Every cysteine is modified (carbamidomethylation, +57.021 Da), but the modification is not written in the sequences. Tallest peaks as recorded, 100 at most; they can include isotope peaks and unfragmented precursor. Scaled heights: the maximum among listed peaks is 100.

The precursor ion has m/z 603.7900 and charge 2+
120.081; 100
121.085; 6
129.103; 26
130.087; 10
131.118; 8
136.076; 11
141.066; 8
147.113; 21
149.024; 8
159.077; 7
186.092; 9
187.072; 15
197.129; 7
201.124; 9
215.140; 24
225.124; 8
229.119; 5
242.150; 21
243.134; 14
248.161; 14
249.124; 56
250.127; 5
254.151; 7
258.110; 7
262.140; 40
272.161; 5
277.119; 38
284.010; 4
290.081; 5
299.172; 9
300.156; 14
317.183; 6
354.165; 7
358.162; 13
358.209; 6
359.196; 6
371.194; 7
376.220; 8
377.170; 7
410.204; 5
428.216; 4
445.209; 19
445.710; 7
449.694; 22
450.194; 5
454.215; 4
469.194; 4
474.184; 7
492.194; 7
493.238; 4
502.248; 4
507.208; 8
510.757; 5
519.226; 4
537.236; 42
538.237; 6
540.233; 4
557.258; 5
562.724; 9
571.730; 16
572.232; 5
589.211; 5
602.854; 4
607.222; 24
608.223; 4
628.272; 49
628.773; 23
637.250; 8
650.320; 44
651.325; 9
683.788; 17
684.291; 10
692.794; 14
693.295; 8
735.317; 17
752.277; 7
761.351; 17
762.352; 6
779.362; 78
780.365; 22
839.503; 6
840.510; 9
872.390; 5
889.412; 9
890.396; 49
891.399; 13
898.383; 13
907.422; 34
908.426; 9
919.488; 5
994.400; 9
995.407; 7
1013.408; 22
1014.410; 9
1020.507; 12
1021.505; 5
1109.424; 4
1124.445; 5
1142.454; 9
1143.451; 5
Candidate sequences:
* ADLQELCQ(deam)TK - 99%
Mods: deamidation on Q8; Explained intensity: 39%; Bond coverage: 7 of 9; Protein: X antigen family member 2 (XAGE2, Q96GT9); Protein positions: 68-77; Species: Homo sapiens
Explained peaks: 147.113 = y1, 248.161 = y2, 537.236 = y4, 650.320 = y5, 779.362 = y6, 907.422 = y7, 454.215 = y7++, 1020.507 = y8, 510.757 = y8++, 187.072 = b2, 300.156 = b3, 428.216 = b4, 557.258 = b5, 129.103 = y1-H2O, 130.087 = y1-NH3, 359.196 = y3-H2O, 519.226 = y4-H2O, 761.351 = y6-H2O, 889.412 = y7-H2O, 890.396 = y7-NH3, 445.209 = y7-H2O++, 502.248 = y8-NH3++, 410.204 = b4-H2O, 540.233 = b5-NH3, 159.077 = a2, 272.161 = a3, 371.194 = internal LQE, 445.710 = y7-H2O++ isotope, 538.237 = y4 isotope, 651.325 = y5 isotope, 762.352 = y6-H2O isotope, 780.365 = y6 isotope, 891.399 = y7-NH3 isotope, 908.426 = y7 isotope, 1021.505 = y8 isotope

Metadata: Sample from Homo sapiens. The experiment used HCD for fragmentation.